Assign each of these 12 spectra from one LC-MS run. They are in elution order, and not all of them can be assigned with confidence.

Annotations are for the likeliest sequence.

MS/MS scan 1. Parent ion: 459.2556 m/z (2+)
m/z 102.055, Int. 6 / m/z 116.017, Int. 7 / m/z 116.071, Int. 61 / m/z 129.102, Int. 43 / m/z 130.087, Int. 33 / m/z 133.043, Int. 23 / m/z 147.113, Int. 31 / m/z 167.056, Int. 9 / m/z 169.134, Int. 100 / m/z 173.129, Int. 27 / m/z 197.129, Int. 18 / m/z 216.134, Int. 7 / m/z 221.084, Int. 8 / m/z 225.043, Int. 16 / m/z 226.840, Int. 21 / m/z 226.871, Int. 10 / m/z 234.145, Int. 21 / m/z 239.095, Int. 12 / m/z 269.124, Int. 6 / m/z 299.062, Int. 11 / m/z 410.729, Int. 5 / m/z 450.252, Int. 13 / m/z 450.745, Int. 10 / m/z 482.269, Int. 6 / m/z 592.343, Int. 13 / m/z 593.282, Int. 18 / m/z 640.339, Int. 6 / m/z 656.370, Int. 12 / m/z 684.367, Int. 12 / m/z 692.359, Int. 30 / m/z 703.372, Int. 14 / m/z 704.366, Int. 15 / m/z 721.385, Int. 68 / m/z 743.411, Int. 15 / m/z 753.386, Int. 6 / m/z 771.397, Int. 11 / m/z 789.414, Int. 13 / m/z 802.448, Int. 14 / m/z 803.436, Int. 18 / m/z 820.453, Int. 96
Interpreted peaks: 102.055: E immonium | 129.102: y1-18 | 130.087: y1-17 | 147.113: y1 | 169.134: a2 | 197.129: b2 | 216.134: y2-18 | 234.145: y2 | 410.729: y7^2 | 450.252: precursor-18^2 | 450.745: precursor-17^2 | 482.269: b4 | 592.343: y5 | 656.370: a6 | 684.367: b6 | 703.372: y6-18 | 721.385: y6 | 753.386: b7-18 | 771.397: b7 | 802.448: y7-18 | 820.453: y7
Rank 1: PVERTTSK, 0.99
Formula: C38H68N12O14; Backbone bonds with an ion: 6 of 7; Observed mass: 916.497 Da

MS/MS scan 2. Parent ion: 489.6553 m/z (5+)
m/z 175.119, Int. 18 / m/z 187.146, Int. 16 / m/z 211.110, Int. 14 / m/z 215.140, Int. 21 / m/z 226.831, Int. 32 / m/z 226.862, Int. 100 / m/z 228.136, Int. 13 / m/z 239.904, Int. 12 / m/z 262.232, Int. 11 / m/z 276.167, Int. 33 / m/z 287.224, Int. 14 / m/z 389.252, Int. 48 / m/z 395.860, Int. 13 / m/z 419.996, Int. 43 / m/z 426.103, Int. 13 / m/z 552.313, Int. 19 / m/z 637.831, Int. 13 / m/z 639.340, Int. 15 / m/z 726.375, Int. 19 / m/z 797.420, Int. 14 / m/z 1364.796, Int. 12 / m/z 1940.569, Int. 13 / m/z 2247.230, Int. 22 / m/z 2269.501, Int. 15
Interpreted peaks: 175.119: y1 | 211.110: b2-17 | 228.136: b2 | 276.167: y2 | 389.252: y3 | 552.313: y4 | 639.340: y5 | 726.375: y6 | 797.420: y7
Rank 1: VQTTRPSKQSN[+0.9840]GKYAASSYLTR, 0.85
Formula: C104H170N32O36; Backbone bonds with an ion: 8 of 21; Observed mass: 2443.240 Da

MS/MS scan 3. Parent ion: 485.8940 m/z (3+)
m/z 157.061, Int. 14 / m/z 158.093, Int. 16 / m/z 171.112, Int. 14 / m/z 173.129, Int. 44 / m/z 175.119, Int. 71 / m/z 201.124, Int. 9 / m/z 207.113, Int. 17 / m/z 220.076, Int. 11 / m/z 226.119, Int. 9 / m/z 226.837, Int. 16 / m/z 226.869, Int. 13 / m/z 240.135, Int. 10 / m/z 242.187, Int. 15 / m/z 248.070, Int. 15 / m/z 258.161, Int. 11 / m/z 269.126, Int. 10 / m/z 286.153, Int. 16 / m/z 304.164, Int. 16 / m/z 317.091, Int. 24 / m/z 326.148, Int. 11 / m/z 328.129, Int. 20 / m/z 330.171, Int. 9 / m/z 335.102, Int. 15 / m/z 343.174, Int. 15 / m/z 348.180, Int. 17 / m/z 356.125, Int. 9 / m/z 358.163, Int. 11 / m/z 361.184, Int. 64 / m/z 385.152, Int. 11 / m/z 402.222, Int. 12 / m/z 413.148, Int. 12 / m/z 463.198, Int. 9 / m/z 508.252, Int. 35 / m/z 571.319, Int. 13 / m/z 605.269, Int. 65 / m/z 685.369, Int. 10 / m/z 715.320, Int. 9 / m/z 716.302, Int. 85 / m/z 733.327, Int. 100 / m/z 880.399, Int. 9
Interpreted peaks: 158.093: y1-17 | 175.119: y1 | 220.076: int(C[+57.0215]S-28) | 242.187: b2 | 248.070: int(C[+57.0215]S) | 286.153: y2-18 | 304.164: y2 | 317.091: int(C[+57.0215]SS-18) | 335.102: int(C[+57.0215]SS) | 343.174: y3-18 | 358.163: y6-18^2 | 361.184: y3 | 402.222: b3 | 463.198: int(KC[+57.0215]SS) | 508.252: y4 | 605.269: y5 | 715.320: y6-18 | 716.302: y6-17 | 733.327: y6 | 880.399: y7
Rank 1: LKC[+57.0215]SSFQN[-17.0265]FGER, 0.75
Observed mass: 1454.660 Da

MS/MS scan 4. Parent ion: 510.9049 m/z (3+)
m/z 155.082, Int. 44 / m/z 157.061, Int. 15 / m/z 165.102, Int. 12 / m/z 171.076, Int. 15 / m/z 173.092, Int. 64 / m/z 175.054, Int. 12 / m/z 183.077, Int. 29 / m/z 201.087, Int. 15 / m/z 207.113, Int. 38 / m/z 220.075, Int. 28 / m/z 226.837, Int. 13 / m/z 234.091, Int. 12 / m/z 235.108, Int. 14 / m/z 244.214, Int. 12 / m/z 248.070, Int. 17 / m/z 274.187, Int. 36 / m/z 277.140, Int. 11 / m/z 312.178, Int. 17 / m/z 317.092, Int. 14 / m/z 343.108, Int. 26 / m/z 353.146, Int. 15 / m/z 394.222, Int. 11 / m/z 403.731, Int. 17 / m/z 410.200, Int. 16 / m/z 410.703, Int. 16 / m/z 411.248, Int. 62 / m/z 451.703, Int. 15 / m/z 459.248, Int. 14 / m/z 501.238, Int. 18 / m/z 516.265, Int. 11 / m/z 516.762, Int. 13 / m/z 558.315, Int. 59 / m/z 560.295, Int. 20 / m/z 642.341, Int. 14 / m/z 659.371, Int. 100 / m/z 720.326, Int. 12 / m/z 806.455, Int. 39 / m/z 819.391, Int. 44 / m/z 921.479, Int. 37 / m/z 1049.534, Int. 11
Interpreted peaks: 220.075: a2 | 248.070: b2 | 317.092: b3-18 | 403.731: y7^2 | 516.265: y9-18^2 | 516.762: y9-17^2 | 806.455: y7 | 921.479: y8 | 1049.534: y9
Rank 1: C[+57.0215]SSFQN[+0.9840]FGERAVK, 0.90
Formula: C65H99N19O22S; Backbone bonds with an ion: 4 of 12; Observed mass: 1529.693 Da

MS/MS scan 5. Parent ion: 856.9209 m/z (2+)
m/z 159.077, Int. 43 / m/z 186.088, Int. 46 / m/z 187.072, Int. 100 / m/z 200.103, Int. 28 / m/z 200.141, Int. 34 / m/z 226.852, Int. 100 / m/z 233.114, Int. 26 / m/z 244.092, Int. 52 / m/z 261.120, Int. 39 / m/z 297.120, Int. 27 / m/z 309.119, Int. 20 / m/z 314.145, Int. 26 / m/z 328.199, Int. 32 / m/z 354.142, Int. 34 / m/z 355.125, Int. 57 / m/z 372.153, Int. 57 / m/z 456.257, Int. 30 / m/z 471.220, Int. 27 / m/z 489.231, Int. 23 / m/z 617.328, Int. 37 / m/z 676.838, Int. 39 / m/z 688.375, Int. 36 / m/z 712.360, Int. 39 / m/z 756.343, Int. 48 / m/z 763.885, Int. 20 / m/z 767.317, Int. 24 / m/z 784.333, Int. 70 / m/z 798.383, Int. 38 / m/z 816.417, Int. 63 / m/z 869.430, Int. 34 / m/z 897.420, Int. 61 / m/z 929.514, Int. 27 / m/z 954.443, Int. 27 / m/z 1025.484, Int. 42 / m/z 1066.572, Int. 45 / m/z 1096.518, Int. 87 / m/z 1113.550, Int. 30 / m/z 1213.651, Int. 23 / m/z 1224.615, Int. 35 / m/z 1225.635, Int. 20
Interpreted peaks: 159.077: a2 | 186.088: int(GQ) | 187.072: b2 | 200.103: int(QA) | 200.141: int(AK) | 233.114: y2 | 244.092: b3 | 314.145: int(GQQ) | 328.199: int(AKQ) | 354.142: b4-18 | 355.125: b4-17 | 372.153: b4 | 456.257: y10-18^2 | 471.220: y5-18 | 489.231: y5 | 617.328: y6 | 676.838: b13^2 | 688.375: y7 | 712.360: b14^2 | 756.343: a7 | 763.885: y15^2 | 767.317: b7-17 | 784.333: b7 | 798.383: b16^2 | 816.417: y9 | 869.430: a8 | 897.420: b8 | 929.514: y10 | 954.443: b9 | 1025.484: b10 | 1066.572: y11 | 1096.518: b11 | 1213.651: y12 | 1224.615: b12
Rank 1: GEGQQFHLGAAKQAGDV, 0.99
Formula: C73H113N23O25; Backbone bonds with an ion: 15 of 16; Observed mass: 1711.827 Da

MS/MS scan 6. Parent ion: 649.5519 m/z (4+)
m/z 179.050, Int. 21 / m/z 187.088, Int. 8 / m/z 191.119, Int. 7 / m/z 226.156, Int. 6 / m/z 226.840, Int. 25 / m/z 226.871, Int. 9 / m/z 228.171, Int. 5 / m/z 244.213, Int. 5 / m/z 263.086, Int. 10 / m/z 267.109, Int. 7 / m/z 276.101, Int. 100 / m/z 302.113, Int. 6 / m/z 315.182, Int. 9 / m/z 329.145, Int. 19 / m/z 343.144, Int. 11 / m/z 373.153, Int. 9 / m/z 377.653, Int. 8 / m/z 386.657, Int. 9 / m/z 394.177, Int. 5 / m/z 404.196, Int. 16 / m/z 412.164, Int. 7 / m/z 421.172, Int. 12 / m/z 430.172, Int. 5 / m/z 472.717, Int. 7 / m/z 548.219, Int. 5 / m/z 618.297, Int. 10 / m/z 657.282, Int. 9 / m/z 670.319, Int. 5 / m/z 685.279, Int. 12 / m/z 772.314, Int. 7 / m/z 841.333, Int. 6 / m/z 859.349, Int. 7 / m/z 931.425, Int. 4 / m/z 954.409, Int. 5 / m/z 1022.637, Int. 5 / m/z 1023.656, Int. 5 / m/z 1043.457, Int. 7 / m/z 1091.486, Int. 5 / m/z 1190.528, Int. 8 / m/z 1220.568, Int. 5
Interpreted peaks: 179.050: y1 | 226.156: int(KP) | 228.171: int(VK) | 263.086: a2 | 267.109: int(EH) | 276.101: y2 | 302.113: int(WD) | 315.182: int(WK) | 343.144: b5^2 | 373.153: int(DAW) | 377.653: b6-18^2 | 386.657: b6^2 | 394.177: y6-17^2 | 404.196: y3 | 421.172: b7-18^2 | 430.172: b7^2 | 548.219: b4 | 618.297: y5 | 657.282: a5 | 685.279: b5 | 772.314: b6 | 841.333: b7-18 | 859.349: b7 | 954.409: b8-18 | 1043.457: b9 | 1091.486: y9 | 1190.528: b10
Rank 1: C[+39.9949]FKEHSSLAFWKTDAWDVKPC[+57.0215], 0.70
Observed mass: 2594.178 Da

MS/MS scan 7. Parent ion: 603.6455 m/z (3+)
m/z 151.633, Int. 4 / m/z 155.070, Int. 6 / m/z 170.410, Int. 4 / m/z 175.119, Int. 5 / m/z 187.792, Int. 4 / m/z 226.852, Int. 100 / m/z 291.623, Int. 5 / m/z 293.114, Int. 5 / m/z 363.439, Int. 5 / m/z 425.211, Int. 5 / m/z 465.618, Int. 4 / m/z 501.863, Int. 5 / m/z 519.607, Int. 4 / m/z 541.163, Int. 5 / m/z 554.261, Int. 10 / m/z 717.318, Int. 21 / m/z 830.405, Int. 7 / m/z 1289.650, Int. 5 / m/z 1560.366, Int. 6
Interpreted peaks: 175.119: y1 | 425.211: y3 | 554.261: y4 | 717.318: y5 | 830.405: y6
Rank 1: AKDVFLGTFLYEYSR, 0.90
Formula: C86H125N19O24; Backbone bonds with an ion: 5 of 14; Observed mass: 1807.915 Da

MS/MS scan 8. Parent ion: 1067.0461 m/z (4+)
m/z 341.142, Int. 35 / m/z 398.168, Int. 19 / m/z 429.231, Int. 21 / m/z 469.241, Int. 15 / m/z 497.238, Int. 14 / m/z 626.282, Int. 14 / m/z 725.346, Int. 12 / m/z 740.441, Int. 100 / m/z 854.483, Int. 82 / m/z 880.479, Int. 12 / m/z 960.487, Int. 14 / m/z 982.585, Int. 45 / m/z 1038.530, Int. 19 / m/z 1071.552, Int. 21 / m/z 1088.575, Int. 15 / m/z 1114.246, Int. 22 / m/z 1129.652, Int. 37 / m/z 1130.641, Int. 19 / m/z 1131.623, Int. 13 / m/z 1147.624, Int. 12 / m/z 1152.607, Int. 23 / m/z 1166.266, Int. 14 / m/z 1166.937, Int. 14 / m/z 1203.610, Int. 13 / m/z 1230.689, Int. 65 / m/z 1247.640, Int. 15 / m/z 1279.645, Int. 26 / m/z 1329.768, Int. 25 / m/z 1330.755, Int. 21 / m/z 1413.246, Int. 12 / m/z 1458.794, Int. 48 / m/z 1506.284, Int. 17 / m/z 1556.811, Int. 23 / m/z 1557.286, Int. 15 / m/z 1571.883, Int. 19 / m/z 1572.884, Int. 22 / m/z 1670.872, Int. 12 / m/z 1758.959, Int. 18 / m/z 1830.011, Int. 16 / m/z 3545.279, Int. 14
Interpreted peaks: 398.168: int(PDQG) | 429.231: b4 | 497.238: int(PDQGV) | 626.282: int(PDQGVE) | 740.441: y6 | 854.483: y7 | 982.585: y8 | 1129.652: y9 | 1230.689: y10 | 1329.768: y11 | 1413.246: y23^2 | 1458.794: y12 | 1571.883: y13 | 1572.884: y13 13C
Rank 1: LLSDPDQGVEVTGQYETEKAQFAWIEVTFKNPQLQVR via the M+1 peak, 0.85
Formula: C192H295N49O61; Backbone bonds with an ion: 10 of 36; Observed mass: 4264.155 Da (M+1 peak)

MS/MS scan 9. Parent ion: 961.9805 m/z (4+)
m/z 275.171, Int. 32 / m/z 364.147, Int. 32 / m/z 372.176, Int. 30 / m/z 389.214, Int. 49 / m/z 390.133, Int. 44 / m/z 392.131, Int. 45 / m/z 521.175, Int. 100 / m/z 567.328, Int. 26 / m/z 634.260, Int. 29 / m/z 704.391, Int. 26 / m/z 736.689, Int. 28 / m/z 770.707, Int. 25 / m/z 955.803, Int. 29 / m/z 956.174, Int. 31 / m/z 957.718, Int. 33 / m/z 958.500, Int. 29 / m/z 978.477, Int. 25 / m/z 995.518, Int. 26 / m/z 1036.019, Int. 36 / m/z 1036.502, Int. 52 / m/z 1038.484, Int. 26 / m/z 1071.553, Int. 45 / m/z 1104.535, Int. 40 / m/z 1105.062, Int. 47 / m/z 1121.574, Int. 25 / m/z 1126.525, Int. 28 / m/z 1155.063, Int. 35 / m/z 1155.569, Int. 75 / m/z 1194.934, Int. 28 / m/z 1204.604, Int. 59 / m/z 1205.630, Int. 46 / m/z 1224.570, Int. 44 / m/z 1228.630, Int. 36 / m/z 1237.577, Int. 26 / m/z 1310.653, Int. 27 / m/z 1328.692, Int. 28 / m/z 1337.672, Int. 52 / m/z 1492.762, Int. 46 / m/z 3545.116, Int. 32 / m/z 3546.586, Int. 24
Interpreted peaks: 275.171: y2 | 372.176: int(EEI) | 389.214: y3 | 390.133: int(MEE) | 392.131: b3 | 521.175: b4 | 634.260: b5 | 736.689: y18^3 | 1036.019: y17^2 | 1104.535: y18^2 | 1155.063: y19^2 | 1155.569: y19^2 13C | 1204.604: y20^2 | 1224.570: b10 | 1337.672: b11
Rank 1: MMEEIVKYEALVVTHESTIRFLQDIYNSN[+0.9840]NQK via the M+1 peak, 0.60; else MMEEIVKYEALVVTHESTIRFLQDIYN[+0.9840]SNNQK via the M+1 peak, 0.10; else MMEEIVKYEALVVTHESTIRFLQDIYNSNN[+0.9840]QK via the M+1 peak, 0.10; else MMEEIVKYEALVVTHESTIRFLQ[+0.9840]DIYNSNNQK via the M+1 peak, 0.05
Observed mass: 3843.893 Da (M+1 peak)

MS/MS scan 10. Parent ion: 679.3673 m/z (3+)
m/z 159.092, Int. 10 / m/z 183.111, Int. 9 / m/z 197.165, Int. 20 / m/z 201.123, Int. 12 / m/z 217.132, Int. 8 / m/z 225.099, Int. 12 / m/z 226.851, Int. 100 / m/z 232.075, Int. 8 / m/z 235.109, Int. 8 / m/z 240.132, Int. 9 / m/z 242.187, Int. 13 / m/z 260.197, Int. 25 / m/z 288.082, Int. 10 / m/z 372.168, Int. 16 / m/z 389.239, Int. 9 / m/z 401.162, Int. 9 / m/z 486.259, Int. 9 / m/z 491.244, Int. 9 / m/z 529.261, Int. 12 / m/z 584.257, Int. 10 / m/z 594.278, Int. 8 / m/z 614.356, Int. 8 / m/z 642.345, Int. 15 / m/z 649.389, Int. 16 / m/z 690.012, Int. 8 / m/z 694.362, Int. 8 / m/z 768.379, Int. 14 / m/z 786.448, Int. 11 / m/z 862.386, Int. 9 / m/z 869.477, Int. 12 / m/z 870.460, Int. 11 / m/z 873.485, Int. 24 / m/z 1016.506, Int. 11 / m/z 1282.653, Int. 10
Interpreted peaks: 242.187: b2 | 260.197: y2 | 288.082: int(GN[+0.9840]D) | 372.168: int(FSH) | 389.239: y3 | 529.261: b5 | 642.345: b6 | 649.389: y5 | 694.362: b12^2 | 786.448: y6 | 869.477: b8 | 873.485: y7
Rank 1: KIGN[+0.9840]DLLNFFSHFIELK, 0.90
Formula: C97H146N22O26; Backbone bonds with an ion: 9 of 16; Observed mass: 2035.080 Da

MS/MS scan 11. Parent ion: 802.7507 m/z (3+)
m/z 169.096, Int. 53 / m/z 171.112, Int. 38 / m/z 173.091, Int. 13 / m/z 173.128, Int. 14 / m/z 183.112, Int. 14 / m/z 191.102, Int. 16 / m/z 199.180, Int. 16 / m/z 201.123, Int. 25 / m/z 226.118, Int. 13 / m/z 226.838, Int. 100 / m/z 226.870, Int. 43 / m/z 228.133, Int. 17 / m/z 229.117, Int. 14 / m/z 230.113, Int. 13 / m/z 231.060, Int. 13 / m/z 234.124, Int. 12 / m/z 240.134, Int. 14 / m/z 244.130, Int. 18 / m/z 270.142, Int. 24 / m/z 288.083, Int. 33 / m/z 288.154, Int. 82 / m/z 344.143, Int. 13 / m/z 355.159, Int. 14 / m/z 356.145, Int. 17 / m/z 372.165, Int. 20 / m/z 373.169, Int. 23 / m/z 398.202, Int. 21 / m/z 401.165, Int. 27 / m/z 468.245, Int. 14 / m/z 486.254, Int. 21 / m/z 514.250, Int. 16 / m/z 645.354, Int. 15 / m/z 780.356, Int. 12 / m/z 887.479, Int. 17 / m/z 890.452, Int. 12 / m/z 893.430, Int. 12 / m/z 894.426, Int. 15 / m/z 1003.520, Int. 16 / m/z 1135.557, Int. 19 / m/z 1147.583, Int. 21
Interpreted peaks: 171.112: b2 | 173.091: y2-18 | 191.102: y2 | 270.142: y3-18 | 288.083: int(GN[+0.9840]D) | 288.154: y3 | 344.143: int(N[+0.9840]DL) | 372.165: int(FSH) | 373.169: a4 | 398.202: y4-18 | 401.165: b4 | 486.254: a5 | 514.250: b5 | 645.354: y6 | 887.479: y8 | 890.452: y15^2
Rank 1: IGN[+0.9840]DLLNFFSHFIELKTQPAT, 0.90
Formula: C112H168N26O33; Backbone bonds with an ion: 8 of 20; Observed mass: 2405.230 Da

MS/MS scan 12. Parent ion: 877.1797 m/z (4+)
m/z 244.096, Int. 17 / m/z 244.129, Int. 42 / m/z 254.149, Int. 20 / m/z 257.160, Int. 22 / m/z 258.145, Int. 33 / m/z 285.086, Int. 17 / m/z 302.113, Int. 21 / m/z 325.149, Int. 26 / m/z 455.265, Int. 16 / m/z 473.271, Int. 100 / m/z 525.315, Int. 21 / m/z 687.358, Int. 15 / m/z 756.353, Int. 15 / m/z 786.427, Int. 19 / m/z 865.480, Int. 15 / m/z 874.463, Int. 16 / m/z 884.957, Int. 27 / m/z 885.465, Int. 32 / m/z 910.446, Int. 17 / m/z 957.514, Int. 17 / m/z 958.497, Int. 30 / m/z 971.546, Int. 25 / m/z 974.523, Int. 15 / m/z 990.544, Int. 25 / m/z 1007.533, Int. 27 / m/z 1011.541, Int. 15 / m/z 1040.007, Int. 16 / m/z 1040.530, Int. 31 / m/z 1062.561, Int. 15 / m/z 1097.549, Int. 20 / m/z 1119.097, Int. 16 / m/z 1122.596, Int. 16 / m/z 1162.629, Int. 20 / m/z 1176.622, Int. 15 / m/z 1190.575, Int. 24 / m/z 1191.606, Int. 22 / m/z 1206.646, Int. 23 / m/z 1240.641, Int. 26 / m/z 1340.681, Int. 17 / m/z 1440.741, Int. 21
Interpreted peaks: 257.160: y2-18 | 258.145: y2-17 | 325.149: b3-18 | 525.315: y4 | 756.353: b7 | 884.957: y16^2 | 885.465: y16^2 13C | 958.497: y17^2 | 1097.549: y19^2 | 1190.575: y20^2 | 1440.741: y13
Rank 1: EVNADQVATVVWDYFSQLSNSAKEAVEHLQK, 0.60
Observed mass: 3504.690 Da

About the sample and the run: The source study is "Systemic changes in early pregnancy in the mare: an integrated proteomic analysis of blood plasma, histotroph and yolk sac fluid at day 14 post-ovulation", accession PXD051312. Organism: Equus caballus. Conditions of this sample: health: non-pregnant; time: day 14 post-ovulation. Digestion of the proteins employed trypsin. Fragmented by HCD.